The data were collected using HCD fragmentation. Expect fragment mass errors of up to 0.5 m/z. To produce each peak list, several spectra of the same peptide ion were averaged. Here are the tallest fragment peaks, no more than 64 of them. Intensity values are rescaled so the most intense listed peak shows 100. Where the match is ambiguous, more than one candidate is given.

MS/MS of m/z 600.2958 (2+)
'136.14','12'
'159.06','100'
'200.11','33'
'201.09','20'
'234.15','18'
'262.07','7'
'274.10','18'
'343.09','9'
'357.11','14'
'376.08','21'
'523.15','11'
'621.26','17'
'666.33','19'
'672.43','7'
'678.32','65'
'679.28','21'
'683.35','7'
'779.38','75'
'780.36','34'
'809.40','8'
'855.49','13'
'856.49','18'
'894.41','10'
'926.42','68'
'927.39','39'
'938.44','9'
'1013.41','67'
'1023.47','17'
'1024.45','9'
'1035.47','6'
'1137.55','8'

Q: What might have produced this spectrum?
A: WSFTGVFEAR
Posterior probability: 99%

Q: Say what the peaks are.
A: 274.10 = b2, 357.11 = y3-H2O, 621.26 = y5, 678.32 = y6, 679.28 = y6 M+1, 779.38 = y7, 780.36 = y7 M+1, 926.42 = y8, 927.39 = y8 M+1, 1013.41 = y9

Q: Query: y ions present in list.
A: y5, y6, y7, y8 and y9.

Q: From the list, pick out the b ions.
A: b2.